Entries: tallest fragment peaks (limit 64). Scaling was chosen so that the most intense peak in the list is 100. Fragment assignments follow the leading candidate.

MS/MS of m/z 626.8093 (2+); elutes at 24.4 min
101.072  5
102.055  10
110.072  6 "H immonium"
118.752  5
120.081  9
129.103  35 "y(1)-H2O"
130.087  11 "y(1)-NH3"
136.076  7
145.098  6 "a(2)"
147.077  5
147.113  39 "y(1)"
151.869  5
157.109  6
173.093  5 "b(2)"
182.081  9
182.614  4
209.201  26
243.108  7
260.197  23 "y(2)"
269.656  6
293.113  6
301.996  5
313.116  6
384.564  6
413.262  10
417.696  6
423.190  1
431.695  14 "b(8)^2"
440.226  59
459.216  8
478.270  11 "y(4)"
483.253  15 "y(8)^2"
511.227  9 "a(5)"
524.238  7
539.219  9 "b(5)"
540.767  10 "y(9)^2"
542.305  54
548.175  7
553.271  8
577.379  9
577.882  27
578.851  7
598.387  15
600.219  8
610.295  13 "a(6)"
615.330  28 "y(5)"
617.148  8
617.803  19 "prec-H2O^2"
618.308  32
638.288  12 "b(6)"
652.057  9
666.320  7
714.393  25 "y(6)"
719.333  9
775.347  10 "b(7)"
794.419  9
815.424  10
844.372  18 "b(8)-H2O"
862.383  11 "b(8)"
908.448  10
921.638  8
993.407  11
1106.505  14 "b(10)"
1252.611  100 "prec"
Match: ATDNHVHSMLK
Confidence in the match: 0.99
Theoretical neutral mass: 1251.6030 Da
Matched intensity: 49%
Protein match: Scavenger receptor class A member 3 (SCARA3, Q6AZY7)
Protein positions: 366-376
Neutral mass: 1251.604 Da

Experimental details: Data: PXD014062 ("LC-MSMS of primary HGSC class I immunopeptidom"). The sample derives from Homo sapiens. Survey of the MHC class I immunopeptidome of primary high-grade serous ovarian cancer tumors to find tumor-specific antigens, including those from non-exonic and aberrantly expressed sequences. Each tumor was analysed separately, with some tumors injected twice; there are no treatment or control groups. Sample conditions: material: ovarian tumor tissue; clinical group: high-grade serous ovarian carcinoma; extract: MHC class I immunoprecipitated peptides (W6/32). These peptides were analyzed without prior protease digestion. Mass spectrometer used: Q Exactive HF.